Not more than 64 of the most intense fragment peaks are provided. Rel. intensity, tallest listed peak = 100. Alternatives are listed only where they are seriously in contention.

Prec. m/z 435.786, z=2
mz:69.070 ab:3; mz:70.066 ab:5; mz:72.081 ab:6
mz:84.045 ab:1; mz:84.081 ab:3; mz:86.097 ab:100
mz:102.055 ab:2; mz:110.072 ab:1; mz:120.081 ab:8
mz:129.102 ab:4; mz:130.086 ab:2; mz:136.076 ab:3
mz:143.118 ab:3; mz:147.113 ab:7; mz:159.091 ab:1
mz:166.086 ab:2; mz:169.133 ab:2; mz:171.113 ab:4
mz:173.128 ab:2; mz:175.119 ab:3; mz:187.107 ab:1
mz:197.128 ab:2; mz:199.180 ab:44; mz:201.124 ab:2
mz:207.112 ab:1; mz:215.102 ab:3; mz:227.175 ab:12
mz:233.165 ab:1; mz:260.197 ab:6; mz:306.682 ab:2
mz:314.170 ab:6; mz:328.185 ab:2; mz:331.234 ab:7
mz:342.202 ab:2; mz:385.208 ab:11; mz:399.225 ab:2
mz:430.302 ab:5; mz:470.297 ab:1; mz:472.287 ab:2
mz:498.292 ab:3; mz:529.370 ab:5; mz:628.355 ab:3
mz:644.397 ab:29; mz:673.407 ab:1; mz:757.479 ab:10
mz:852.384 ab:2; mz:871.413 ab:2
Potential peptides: {"ILDVVALK": "85%", "LLDVVAIK": "5%", "LLDVVALK": "5%"}
The sequence fits with Ile and with Leu.
Molecular formula: C41H75N9O11
Calculated monoisotopic mass: 869.5586 Da
Matched intensity: 82%
Measured neutral mass: 869.557 Da
Marked peaks, taking the likeliest candidate:
mz:69.070 ab:3 ?; mz:70.066 ab:5 ?; mz:72.081 ab:6 imm. V
mz:84.045 ab:1 ?; mz:84.081 ab:3 imm. K-NH3; mz:86.097 ab:100 imm. L/I
mz:102.055 ab:2 ?; mz:110.072 ab:1 ?; mz:120.081 ab:8 ?
mz:129.102 ab:4 y1-H2O+; mz:130.086 ab:2 y1-NH3+; mz:136.076 ab:3 ?
mz:143.118 ab:3 int. VA-CO; mz:147.113 ab:7 y1+; mz:159.091 ab:1 ?
mz:166.086 ab:2 ?; mz:169.133 ab:2 ?; mz:171.113 ab:4 int. VA
mz:173.128 ab:2 ?; mz:175.119 ab:3 ?; mz:187.107 ab:1 int. DV-CO
mz:197.128 ab:2 ?; mz:199.180 ab:44 a2+; mz:201.124 ab:2 ?
mz:207.112 ab:1 ?; mz:215.102 ab:3 int. DV; mz:227.175 ab:12 b2+
mz:233.165 ab:1 ?; mz:260.197 ab:6 y2+; mz:306.682 ab:2 ?
mz:314.170 ab:6 int. DVV; mz:328.185 ab:2 int. LDV; mz:331.234 ab:7 y3+
mz:342.202 ab:2 b3+; mz:385.208 ab:11 int. DVVA; mz:399.225 ab:2 ?
mz:430.302 ab:5 y4+; mz:470.297 ab:1 ?; mz:472.287 ab:2 ?
mz:498.292 ab:3 ?; mz:529.370 ab:5 y5+; mz:628.355 ab:3 ?
mz:644.397 ab:29 y6+; mz:673.407 ab:1 ?; mz:757.479 ab:10 y7+
mz:852.384 ab:2 ?; mz:871.413 ab:2 ?

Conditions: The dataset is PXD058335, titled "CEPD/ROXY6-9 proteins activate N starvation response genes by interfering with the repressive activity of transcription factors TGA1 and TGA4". The sample comes from Arabidopsis thaliana. Sample details: strain: Col-0; material: root; treatment: biotin 150 µM, 1 h; extract: streptavidin pull-down of biotinylated proteins. Enzyme: trypsin. Run on Q Exactive HF. Fragment peaks have been charge-reduced to 1+ wherever their charge could be determined.